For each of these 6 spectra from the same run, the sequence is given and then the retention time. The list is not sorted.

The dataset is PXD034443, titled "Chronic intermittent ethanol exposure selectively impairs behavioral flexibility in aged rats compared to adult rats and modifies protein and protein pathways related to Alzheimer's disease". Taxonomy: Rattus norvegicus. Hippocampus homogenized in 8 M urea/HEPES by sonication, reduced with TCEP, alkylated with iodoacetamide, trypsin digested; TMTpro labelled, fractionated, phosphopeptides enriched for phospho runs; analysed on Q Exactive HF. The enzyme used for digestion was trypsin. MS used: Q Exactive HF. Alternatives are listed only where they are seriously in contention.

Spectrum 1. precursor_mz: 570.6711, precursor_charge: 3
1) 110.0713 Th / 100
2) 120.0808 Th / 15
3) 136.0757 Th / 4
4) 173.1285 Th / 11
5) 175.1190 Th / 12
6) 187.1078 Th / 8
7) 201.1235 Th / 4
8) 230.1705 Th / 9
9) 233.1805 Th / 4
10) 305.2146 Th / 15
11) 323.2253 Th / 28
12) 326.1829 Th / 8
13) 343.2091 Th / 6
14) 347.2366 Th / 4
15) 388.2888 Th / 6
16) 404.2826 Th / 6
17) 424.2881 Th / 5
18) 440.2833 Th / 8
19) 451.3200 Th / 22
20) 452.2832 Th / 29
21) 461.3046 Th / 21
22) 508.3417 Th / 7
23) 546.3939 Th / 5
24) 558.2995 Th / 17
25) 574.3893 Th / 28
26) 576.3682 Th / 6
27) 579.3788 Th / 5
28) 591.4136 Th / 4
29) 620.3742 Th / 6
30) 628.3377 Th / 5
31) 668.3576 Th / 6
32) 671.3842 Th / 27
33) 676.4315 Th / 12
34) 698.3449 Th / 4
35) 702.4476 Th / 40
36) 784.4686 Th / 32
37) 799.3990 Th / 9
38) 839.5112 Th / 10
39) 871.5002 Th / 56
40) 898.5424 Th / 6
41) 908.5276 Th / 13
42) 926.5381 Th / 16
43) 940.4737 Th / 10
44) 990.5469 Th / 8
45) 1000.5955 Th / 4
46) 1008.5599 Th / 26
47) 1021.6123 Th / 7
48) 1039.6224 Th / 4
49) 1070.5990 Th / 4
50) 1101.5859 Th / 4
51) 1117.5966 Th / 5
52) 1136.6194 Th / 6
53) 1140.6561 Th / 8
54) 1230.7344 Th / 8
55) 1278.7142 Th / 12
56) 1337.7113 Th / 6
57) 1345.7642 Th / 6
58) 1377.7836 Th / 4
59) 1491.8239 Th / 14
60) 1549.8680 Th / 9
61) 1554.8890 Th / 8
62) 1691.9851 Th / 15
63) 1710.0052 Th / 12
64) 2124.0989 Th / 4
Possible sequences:
1. (tmtpro)-VGIQHSLLSQPAR | near certain
Annotation:
Imm-H	110.0713
y8	871.5002
b4	702.4476
y7	784.4686
b3	574.3893
y6	671.3842
y9	1008.5599
b2	461.3046
y5	558.2995
b6	926.5381
intact tag	305.2146
b6-18	908.5276
y1	175.1190
precursor	1710.0052
internal SL-28	173.1285
b5	839.5112
y3-17	326.1829
y9-18	990.5469
b7-18	1021.6123
y3	343.2091
b9(2+)	620.3742
y10	1136.6194
b1	404.2826
a6	898.5424
a3	546.3939
internal SL	201.1235
b7	1039.6224
tR = 50.7 min

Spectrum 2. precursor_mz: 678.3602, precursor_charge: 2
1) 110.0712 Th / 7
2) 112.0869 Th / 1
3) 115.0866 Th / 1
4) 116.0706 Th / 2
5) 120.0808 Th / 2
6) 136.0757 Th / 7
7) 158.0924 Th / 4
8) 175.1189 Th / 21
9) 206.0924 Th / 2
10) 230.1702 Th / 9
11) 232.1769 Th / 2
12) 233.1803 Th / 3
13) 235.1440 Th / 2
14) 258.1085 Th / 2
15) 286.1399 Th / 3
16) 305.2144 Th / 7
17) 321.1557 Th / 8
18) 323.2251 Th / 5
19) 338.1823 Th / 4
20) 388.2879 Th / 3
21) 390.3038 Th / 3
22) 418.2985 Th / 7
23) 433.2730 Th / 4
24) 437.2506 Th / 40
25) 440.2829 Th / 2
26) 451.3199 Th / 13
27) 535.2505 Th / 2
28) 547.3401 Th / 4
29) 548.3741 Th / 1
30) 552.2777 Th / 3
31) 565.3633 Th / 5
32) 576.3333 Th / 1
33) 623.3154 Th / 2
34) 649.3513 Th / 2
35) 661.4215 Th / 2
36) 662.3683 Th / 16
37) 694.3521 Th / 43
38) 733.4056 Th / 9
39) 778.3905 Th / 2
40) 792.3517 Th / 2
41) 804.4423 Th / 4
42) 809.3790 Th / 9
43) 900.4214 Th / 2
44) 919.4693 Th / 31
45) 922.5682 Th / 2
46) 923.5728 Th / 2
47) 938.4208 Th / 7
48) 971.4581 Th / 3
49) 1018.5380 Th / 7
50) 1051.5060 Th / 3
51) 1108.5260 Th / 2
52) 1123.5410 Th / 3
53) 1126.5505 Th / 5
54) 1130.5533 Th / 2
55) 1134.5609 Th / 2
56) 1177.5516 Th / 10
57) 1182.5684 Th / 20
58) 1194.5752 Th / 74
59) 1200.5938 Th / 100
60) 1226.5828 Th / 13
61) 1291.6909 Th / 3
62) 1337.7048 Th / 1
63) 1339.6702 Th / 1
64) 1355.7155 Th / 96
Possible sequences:
1. (tmtpro)-LEDAADVYR | near certain
Annotation:
precursor	1355.7155
y6	694.3521
y3	437.2506
b6	919.4693
y1	175.1189
b3	662.3683
y7	809.3790
b4	733.4056
y2-17	321.1557
intact tag	305.2144
Imm-Y	136.0757
b7	1018.5380
y8	938.4208
b1	418.2985
b2	547.3401
y2	338.1823
b5	804.4423
y1-17	158.0924
a1	390.3038
y4	552.2777
internal ADV	286.1399
y4-17	535.2505
internal DAA	258.1085
y5	623.3154
y7-17	792.3517
Imm-R-17	112.0869
tR = 57.3 min

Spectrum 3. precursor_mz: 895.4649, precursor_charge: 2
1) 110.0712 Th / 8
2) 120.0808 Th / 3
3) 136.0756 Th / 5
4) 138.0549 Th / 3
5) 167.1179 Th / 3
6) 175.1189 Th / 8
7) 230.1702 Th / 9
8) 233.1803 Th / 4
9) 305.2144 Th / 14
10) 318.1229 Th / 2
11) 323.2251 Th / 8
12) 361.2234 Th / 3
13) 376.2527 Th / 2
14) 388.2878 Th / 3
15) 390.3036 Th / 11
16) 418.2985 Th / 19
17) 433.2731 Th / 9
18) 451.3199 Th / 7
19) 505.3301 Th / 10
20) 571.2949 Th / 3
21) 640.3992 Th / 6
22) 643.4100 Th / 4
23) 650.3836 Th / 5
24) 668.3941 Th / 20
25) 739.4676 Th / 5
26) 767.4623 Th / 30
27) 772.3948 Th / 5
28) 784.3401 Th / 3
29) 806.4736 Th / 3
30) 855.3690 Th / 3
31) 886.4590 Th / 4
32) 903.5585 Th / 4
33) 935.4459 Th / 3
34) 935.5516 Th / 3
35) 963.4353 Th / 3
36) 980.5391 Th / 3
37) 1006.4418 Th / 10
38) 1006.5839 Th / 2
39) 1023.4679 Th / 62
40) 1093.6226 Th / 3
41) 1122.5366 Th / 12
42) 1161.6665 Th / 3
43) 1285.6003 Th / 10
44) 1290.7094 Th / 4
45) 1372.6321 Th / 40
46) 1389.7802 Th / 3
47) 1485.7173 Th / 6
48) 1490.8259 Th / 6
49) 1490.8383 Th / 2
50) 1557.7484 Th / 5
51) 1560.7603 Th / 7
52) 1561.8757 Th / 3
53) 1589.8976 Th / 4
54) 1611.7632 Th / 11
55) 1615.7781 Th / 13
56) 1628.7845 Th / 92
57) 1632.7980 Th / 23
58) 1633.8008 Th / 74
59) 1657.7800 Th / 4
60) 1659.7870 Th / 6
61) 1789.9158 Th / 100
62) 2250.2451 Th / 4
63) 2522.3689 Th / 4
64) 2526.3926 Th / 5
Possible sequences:
1. (tmtpro)-ISYVPAASFQSC(cam)R | near certain
Annotation:
precursor	1789.9158
y9	1023.4679
y12	1372.6321
b4	767.4623
b3	668.3941
b1	418.2985
intact tag	305.2144
y10	1122.5366
a1	390.3036
y11	1285.6003
b2	505.3301
y9-17	1006.4418
y1	175.1189
a3	640.3992
a4	739.4676
b3-18	650.3836
Imm-Y	136.0756
precursor-18(2+)	886.4590
Imm-F	120.0808
y6	784.3401
b8	1093.6226
b6	935.5516
b7	1006.5839
y2-17	318.1229
tR = 69.0 min

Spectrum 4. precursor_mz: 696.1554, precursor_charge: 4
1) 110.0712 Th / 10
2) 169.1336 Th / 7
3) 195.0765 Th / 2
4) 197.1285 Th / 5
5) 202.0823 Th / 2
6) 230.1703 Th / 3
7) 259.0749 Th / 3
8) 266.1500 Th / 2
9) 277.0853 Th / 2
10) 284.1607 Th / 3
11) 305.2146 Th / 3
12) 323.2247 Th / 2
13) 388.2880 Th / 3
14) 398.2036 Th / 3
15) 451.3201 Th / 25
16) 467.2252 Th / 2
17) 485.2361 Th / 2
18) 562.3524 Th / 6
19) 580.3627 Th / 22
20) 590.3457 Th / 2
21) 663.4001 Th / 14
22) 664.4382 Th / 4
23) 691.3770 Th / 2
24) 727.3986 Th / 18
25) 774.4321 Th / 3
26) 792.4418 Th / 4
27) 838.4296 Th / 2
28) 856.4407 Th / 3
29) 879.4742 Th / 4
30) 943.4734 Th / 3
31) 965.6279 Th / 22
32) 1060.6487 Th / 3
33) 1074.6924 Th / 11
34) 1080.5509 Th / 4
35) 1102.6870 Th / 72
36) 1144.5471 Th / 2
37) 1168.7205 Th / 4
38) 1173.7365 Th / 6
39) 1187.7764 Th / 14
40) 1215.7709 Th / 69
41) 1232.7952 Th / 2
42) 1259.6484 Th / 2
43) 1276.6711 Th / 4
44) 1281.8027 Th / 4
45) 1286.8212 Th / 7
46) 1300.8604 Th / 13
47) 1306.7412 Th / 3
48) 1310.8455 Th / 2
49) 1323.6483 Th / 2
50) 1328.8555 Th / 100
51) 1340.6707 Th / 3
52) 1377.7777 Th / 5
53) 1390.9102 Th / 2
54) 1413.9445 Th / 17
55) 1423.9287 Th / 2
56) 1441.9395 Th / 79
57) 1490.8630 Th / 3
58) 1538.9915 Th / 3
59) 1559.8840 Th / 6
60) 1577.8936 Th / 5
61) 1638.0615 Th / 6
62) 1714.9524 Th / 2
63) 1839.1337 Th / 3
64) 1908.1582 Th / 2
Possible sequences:
1. (tmtpro)-LK(tmtpro)DHLLIPVSNSEM(ox)EK(tmtpro) | near certain
Annotation:
b6	1328.8555
b7	1441.9395
b4	1102.6870
b5	1215.7709
y1	451.3201
y2	580.3627
b3	965.6279
y3	727.3986
a7	1413.9445
y3-64	663.4001
a5	1187.7764
a6	1300.8604
a4	1074.6924
Imm-H	110.0712
internal PV-28	169.1336
y2-18	562.3524
b9	1638.0615
internal PV	197.1285
y5-64	879.4742
y4-64	792.4418
y9-64	1276.6711
y7-64	1080.5509
internal PVS	284.1607
y4	856.4407
intact tag	305.2146
y5	943.4734
b8	1538.9915
internal EM(ox)-18	259.0749
b11	1839.1337
y9	1340.6707
internal PVSN	398.2036
b7-18	1423.9287
b6-18	1310.8455
internal SN	202.0823
b12-18	1908.1582
internal PVS-18	266.1500
internal EM(ox)	277.0853
internal PVSNS	485.2361
y9-17	1323.6483
y7	1144.5471
y4-18	838.4296
tR = 65.0 min

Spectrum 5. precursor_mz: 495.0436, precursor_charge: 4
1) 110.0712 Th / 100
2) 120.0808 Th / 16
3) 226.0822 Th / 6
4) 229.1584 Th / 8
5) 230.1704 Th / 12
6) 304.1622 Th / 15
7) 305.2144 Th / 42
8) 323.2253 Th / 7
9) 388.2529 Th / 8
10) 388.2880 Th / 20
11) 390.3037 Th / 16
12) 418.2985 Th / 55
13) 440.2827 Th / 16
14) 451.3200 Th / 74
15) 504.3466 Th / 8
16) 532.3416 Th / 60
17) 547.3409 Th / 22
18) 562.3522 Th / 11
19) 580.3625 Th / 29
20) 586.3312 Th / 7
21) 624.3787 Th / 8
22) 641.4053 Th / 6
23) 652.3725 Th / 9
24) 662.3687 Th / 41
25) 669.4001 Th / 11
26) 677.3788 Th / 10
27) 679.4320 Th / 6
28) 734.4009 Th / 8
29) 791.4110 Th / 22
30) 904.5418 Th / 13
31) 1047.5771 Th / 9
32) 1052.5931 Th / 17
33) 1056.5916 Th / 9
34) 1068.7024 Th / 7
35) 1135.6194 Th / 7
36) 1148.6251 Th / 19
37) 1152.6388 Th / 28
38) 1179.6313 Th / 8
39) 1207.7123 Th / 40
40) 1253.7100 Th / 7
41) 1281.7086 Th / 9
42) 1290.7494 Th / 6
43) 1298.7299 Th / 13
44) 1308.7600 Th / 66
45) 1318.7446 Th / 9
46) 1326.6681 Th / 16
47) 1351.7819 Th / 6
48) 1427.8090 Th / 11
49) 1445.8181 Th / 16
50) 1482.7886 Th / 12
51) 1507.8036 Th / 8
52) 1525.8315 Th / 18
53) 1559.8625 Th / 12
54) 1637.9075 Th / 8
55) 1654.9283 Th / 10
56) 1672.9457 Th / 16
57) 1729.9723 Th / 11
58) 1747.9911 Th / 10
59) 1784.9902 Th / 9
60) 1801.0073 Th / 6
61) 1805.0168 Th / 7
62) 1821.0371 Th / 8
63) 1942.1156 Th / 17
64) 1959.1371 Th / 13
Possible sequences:
1. (tmtpro)-INHTFRPQVEK(tmtpro) | near certain
Annotation:
Imm-H	110.0712
y1	451.3200
y8	1308.7600
b2	532.3416
b1	418.2985
intact tag	305.2144
y7	1207.7123
y2	580.3625
y9	1445.8181
Imm-F	120.0808
a1	390.3037
y5	904.5418
b8	1298.7299
y10	1559.8625
b3	669.4001
y2-18	562.3522
y9-18	1427.8090
b6-17	1056.5916
b3-17	652.3725
b8-17	1281.7086
a2	504.3466
y3	679.4320
a3	641.4053
y8-18	1290.7494
tR = 42.5 min

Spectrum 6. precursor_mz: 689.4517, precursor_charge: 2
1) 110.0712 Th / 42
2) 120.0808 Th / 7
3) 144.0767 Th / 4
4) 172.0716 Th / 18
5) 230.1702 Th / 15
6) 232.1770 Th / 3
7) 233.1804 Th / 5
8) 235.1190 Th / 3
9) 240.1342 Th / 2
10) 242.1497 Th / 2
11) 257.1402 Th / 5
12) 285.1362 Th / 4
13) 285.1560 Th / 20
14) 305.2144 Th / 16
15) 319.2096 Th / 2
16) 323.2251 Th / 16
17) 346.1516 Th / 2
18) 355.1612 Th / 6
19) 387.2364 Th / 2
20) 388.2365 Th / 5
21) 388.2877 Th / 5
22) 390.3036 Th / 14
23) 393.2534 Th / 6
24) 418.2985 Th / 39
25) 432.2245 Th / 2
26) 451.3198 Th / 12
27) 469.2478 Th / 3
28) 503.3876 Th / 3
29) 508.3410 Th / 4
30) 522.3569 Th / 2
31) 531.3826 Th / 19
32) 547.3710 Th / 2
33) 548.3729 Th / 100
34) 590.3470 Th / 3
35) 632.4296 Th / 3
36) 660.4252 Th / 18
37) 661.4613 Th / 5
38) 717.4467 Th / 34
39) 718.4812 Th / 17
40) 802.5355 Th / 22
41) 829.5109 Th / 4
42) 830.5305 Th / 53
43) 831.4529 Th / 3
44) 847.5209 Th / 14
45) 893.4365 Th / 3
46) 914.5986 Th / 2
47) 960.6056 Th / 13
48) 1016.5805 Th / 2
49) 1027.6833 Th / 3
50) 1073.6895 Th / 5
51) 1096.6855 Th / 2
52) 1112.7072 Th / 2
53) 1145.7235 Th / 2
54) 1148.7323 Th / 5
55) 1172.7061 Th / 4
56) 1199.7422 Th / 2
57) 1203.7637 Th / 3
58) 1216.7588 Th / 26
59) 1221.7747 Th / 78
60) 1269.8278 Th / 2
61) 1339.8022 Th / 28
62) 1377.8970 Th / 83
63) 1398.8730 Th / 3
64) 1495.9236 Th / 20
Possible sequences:
1. (tmtpro)-LIEGLPK(tmtpro) | near certain
Annotation:
y2	548.3729
precursor	1377.8970
b5	830.5305
b1	418.2985
b4	717.4467
a5	802.5355
b2	531.3826
b3	660.4252
y4	718.4812
intact tag	305.2144
a1	390.3036
y5	847.5209
y6	960.6056
y1	451.3198
y3	661.4613
y5-18	829.5109
a3	632.4296
a2	503.3876
tR = 75.3 min